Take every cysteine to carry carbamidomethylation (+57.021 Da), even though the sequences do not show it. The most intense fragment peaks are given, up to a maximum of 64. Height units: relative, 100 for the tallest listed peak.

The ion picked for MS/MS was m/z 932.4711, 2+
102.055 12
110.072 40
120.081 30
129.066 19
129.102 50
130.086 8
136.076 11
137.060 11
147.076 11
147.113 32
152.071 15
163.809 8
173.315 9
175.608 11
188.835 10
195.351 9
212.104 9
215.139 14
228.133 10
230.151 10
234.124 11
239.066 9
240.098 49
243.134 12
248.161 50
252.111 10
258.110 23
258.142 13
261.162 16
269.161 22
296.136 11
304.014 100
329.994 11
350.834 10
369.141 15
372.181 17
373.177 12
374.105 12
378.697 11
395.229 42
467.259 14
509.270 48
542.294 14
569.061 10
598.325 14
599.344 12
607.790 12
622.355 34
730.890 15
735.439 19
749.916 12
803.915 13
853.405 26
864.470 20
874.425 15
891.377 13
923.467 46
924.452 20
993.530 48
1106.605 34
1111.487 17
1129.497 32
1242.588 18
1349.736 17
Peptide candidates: {"EQEQDKIEEIINFTK": "99%"}
Monoisotopic mass: 1862.9262 Da
Intensity explained: 57%
Bond coverage: 11 of 14
Precursor neutral mass: 1862.928 Da
Ions assigned: {"a(1)": 102.055, "imm F": 120.081, "y(1)-H2O": 129.102, "y(1)-NH3": 130.086, "y(1)": 147.113, "int. IE-CO": 215.139, "int. IN": 228.133, "y(2)-H2O": 230.151, "b(2)-H2O": 240.098, "int. IE": 243.134, "y(2)": 248.161, "b(2)": 258.110, "b(3)-H2O": 369.141, "y(3)": 395.229, "y(4)": 509.270, "y(5)": 622.355, "y(12)-NH3^2": 730.890, "y(6)": 735.439, "y(13)^2": 803.915, "b(7)-H2O": 853.405, "y(7)": 864.470, "prec-H2O^2": 923.467, "y(8)": 993.530, "y(9)": 1106.605, "b(9)-H2O": 1111.487, "b(9)": 1129.497, "b(10)": 1242.588, "y(11)": 1349.736}

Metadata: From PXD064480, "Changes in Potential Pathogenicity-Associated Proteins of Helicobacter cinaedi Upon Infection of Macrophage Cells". Sample species: Helicobacter cinaedi CCUG 18818 = ATCC BAA-847. Recorded for this sample: strain: ATCC BAA-847. Protease for the digest: trypsin. Tandem mass spectra were obtained on Q Exactive HF.